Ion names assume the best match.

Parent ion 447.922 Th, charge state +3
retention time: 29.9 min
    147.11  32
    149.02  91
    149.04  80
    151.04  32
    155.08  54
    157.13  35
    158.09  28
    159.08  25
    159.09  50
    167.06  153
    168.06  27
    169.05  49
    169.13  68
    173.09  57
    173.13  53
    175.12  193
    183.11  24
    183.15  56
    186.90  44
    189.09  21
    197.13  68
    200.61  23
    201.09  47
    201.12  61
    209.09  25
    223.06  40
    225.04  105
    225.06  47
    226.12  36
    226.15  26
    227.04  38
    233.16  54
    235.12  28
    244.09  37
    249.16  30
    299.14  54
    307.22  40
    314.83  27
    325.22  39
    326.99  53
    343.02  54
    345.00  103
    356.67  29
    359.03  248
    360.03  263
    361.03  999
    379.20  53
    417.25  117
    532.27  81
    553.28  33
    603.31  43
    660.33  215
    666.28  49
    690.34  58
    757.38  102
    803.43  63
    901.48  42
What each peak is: y1 +R = 175.12, y3 +LE = 417.25, y4 +D = 532.27, y5 +A = 603.31, y6 +G = 660.33, y7 +P = 757.38, y7 2+ = 379.20, y1-NH3 = 158.09, y3-NH3 2+ = 200.61, a2 = 233.16
Sequences that fit:
1. FIKPVPGADLER	0.99
Monoisotopic mass: 1340.7452 Da
Intensity explained: 20%
Bond coverage: 6 of 11
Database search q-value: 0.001
Source protein: Histidine biosynthesis trifunctional protein (MMYC01_200624, A0A175WIR1)
Protein positions: 151-162
Precursor neutral mass: 1340.744 Da
Cleavage: one end was not made by the enzyme

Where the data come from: Source species: Madurella mycetomatis. The protease used was trypsin. Mass spectrometer: Q Exactive. Fragmentation method: HCD.